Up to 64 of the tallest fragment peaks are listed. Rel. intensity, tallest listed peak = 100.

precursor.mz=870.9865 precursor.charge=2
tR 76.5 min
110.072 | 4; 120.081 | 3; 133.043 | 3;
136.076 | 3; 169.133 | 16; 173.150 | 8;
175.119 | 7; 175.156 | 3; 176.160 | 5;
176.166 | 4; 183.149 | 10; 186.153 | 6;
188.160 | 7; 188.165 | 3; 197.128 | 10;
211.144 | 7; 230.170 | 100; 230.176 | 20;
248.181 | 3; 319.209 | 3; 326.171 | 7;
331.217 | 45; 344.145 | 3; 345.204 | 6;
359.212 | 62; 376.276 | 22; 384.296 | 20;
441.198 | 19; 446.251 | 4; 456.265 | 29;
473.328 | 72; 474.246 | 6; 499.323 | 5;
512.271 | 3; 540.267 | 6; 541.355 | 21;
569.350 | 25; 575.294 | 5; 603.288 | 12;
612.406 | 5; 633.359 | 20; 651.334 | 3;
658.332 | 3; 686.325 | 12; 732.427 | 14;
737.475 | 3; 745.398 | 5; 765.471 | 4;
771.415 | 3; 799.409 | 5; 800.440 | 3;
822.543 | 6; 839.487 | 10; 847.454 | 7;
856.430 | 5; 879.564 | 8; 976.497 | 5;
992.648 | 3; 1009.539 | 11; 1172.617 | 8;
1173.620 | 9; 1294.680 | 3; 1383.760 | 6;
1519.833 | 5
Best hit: (+229.16)-EPLPVEDVC(+57.02)PK(+229.16), 0.99
Theoretical neutral mass: 1739.9534 Da | Precursor mass error: +2.9 ppm | Explained intensity: 71% | Cleavages seen: 9 of 10 | Protein match: A-kinase anchor protein 1, mitochondrial (AKAP1, Q92667) | Position in protein: 56-66 | Observed mass: 1739.958 Da
Assigned peaks:
* 376.276 = y_1
* 473.328 = y_2
* 633.359 = y_3
* 732.427 = y_4
* 847.454 = y_5
* 976.497 = y_6
* 1172.617 = y_8
* 359.212 = b_1
* 456.265 = b_2
* 569.350 = b_3
* 765.471 = b_5
* 1009.539 = b_7
* 331.217 = a_1
* 541.355 = a_3
* 737.475 = a_5
* 169.133 = internal PV-CO
* 183.149 = internal PL-CO
* 197.128 = internal PV
* 211.144 = internal PL
* 326.171 = internal PVE
* 344.145 = internal VED
* 441.198 = internal PVED
* 540.267 = internal PVEDV
* 651.334 = internal PLPVED
* 133.043 = imm C(cam)
* 230.170 = cleaved tag
* 1173.620 = y_8 13C

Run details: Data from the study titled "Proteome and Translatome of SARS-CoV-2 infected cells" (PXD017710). The analysed material came from Homo sapiens. Recorded for this sample: run type: fraction series; material: cells; fraction: 2. Proteins were proteolysed with trypsin. MS2 spectra: HCD, acquired on Q Exactive HF.